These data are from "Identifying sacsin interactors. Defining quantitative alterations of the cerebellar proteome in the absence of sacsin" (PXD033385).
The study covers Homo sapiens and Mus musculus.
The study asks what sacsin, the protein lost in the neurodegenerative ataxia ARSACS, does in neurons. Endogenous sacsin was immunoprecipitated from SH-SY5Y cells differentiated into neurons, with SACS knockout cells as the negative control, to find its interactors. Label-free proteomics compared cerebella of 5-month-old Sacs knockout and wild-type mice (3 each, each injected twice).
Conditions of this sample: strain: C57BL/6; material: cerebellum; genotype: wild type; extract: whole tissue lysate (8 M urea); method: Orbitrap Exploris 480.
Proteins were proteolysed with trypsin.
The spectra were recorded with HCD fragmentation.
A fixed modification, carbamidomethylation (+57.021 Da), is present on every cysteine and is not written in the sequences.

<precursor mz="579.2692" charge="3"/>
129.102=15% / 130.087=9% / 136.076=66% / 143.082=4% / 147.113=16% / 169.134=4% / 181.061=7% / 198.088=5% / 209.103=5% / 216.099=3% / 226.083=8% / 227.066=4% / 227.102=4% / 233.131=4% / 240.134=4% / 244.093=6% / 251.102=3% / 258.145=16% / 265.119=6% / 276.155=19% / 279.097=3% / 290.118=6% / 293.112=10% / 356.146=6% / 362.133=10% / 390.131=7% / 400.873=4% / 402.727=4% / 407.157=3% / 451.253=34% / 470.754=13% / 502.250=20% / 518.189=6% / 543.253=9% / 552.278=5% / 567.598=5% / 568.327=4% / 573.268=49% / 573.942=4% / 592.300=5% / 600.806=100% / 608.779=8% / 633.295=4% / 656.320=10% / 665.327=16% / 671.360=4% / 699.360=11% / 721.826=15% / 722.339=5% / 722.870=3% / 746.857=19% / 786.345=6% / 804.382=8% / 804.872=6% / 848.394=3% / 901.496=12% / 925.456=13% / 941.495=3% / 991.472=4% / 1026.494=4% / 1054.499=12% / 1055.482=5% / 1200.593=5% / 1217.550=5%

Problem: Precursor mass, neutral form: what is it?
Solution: Neutral mass = 3 × (m/z − 1.00728) = 1734.786 Da.

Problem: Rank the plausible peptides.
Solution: QDYEPVRSQMPEEK, 99%

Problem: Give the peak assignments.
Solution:
mz,ion
129.102,y1-H2O
130.087,y1-NH3
136.076,immonium Y
147.113,y1
216.099,a2
226.083,b2-H2O
227.066,b2-NH3
227.102,int EP
244.093,b2
251.102,int DY-CO
258.145,y2-H2O
265.119,int YE-CO
276.155,y2
279.097,int DY
293.112,int YE
356.146,int PEE
390.131,b3-NH3
407.157,b3
502.250,y4
518.189,b4-H2O
543.253,b9-H2O++
552.278,y9++
573.268,p-H2O+++
592.300,y10-NH3++
600.806,y10++
608.779,b10-H2O++
633.295,y5
656.320,y11-H2O++
665.327,y11++
699.360,int PVRSQM
721.826,b12-H2O++
746.857,y12++
786.345,b13-H2O++
804.382,y13++
1200.593,y10

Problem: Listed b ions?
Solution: b2 and b3.

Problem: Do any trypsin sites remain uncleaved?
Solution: Missed cleavages: 1; C-terminal to R7.